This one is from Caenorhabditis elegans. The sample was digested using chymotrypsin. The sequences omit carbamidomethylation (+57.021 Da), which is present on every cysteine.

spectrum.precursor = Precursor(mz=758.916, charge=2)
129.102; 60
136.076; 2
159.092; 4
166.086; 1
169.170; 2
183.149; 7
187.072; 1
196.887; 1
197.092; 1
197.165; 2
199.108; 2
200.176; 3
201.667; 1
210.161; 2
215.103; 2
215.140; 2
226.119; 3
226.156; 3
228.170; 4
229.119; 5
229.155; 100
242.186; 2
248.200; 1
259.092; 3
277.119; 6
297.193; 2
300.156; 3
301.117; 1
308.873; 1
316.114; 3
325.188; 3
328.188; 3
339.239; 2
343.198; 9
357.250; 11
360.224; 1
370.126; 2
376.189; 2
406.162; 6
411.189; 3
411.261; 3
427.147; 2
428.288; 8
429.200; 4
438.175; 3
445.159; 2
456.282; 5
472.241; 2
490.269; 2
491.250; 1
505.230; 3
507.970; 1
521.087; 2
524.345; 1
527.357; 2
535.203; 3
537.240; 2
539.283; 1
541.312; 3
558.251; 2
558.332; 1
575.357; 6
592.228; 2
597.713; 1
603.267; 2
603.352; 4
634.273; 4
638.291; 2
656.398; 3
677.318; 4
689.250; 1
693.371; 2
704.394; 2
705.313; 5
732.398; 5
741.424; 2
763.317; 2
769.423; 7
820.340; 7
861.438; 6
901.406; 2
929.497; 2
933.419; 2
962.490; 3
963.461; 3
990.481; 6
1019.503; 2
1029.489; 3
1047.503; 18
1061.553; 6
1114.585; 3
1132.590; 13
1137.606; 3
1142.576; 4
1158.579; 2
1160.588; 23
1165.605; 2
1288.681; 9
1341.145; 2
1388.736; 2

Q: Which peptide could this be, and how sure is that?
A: {"KVDIFEEEGLKPL": "99%"}

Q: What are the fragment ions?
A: internal-EG (187.072), a2 (200.176), b2-H2O (210.161), internal-VD (215.103), internal-KP (226.156), b2 (228.170), internal-DI (229.119), y2 (229.155), internal-LK (242.186), internal-EE (259.092), internal-FE (277.119), internal-EGL (300.156), internal-EEG (316.114), b3-H2O (325.188), internal-VDI (328.188), y3-H2O (339.239), b3 (343.198), y3 (357.250), internal-DIF (376.189), internal-FEE (406.162), a4 (428.288), internal-EEGL (429.200), internal-EEEG (445.159), b4 (456.282), internal-DIFE (505.230), y5 (527.357), internal-FEEE (535.203), a5 (575.357), b5 (603.352), y6 (656.398), b12++ (693.371), b6 (732.398), b7 (861.438), a8 (962.490), b8 (990.481), a9 (1019.503), b9-H2O (1029.489), b9 (1047.503), y9 (1061.553), a10 (1132.590), b10-H2O (1142.576), b10 (1160.588), b11 (1288.681), y12 (1388.736)

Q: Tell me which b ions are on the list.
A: b2, b3, b4, b5, b6, b7, b8, b9, b10, b11 and b12.

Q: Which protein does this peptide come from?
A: Regulator of chromosome condensation (ran-3, Q18211), residues 176 to 188.

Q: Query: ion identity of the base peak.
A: What appears at m/z 229.155 is y2, namely the last 2 residues (PL), charge 1+.

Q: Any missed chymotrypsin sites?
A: Cleavage was missed after F5 and L10, for a total of 2.